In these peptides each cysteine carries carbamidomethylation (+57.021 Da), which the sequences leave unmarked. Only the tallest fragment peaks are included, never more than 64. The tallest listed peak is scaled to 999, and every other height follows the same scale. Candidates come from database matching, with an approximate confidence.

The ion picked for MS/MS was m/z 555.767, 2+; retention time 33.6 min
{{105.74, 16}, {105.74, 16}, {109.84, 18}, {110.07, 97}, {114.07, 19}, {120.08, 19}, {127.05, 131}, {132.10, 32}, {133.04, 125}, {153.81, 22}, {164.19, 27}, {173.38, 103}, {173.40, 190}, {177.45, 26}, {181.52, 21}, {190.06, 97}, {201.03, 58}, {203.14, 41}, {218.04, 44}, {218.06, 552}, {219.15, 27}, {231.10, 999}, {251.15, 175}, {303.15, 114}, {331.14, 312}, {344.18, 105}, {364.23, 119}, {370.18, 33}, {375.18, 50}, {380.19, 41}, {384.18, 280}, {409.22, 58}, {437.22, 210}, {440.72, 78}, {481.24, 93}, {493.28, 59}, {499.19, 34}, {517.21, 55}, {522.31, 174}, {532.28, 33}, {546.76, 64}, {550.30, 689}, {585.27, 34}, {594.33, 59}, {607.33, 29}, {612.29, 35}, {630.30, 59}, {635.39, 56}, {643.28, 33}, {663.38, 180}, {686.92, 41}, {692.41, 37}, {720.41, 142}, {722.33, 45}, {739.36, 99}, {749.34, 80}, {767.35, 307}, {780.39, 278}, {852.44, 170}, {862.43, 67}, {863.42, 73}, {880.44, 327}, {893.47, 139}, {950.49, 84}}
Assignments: [(110.07, "Imm-H"), (133.04, "a1"), (190.06, "a2"), (218.06, "b2"), (231.10, "y2"), (251.15, "internal IH"), (303.15, "a3"), (331.14, "b3"), (344.18, "y3"), (364.23, "internal IHL"), (375.18, "b7-H2O++"), (380.19, "internal EIH"), (384.18, "b7++"), (437.22, "internal GEIH"), (440.72, "b8++"), (481.24, "y4"), (493.28, "internal EIHL"), (499.19, "b5-H2O"), (517.21, "b5"), (546.76, "parent-H2O++"), (594.33, "y5"), (612.29, "b6-H2O"), (630.30, "b6"), (739.36, "a7"), (749.34, "b7-H2O"), (767.35, "b7"), (780.39, "y7"), (852.44, "a8"), (862.43, "b8-H2O"), (880.44, "b8"), (893.47, "y8"), (950.49, "y9")]
Likeliest peptide: CGLGEIHLPD, probability 99%
PTMs: only the fixed ones
Calculated monoisotopic mass: 1109.5175 Da
Backbone bonds with an ion: 7 of 9
Taxon: Ferrimicrobium acidiphilum
Measured neutral mass: 1109.519 Da

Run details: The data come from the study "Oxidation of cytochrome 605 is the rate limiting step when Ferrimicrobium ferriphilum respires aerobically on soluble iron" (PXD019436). The biological source of the sample is Ferrimicrobium acidiphilum DSM 19497. Conditions of this sample: run type: fraction series; strain: DSM 19497; material: cells; fraction: basic reverse phase fraction 06. Protein digestion was performed with trypsin. Precursors were fragmented using HCD; instrument: Orbitrap Fusion.